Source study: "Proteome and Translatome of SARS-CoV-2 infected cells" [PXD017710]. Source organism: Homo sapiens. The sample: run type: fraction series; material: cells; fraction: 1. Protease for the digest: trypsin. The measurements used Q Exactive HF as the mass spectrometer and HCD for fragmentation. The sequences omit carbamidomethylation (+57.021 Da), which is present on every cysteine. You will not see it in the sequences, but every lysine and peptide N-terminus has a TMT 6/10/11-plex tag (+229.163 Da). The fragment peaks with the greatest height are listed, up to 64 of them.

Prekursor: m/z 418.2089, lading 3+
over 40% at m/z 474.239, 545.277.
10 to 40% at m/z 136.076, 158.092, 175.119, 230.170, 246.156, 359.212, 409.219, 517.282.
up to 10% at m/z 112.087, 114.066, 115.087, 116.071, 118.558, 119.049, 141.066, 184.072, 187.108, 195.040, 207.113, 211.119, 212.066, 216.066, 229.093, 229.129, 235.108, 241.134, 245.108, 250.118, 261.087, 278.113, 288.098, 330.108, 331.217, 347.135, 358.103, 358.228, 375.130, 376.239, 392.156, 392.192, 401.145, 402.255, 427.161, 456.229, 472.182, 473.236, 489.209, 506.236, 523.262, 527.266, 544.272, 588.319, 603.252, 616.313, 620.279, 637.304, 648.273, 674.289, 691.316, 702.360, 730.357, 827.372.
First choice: EDAANNYAR, probability 0.99
Precursor error: +0.2 ppm | Share of listed intensity explained: 80% | Bonds covered: 8 of 8 | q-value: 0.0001 | Precursor neutral mass: 1251.605 Da | Order taken from the database: none
Annotated peaks:
  175.119 y1
  246.156 y2
  409.219 y3
  523.262 y4
  637.304 y5
  359.212 b1
  474.239 b2
  545.277 b3
  616.313 b4
  730.357 b5
  158.092 y1-NH3
  229.129 y2-NH3
  392.192 y3-NH3
  506.236 y4-NH3
  620.279 y5-NH3
  691.316 y6-NH3
  456.229 b2-H2O
  527.266 b3-H2O
  827.372 b6-NH3
  331.217 a1
  517.282 a3
  588.319 a4
  702.360 a5
  207.113 int YA-CO
  229.093 int NN
  235.108 int YA
  250.118 int NY-CO
  278.113 int NY
  392.156 int NNY
  112.087 R-NH3 immonium
  136.076 Y immonium
  230.170 cleaved tag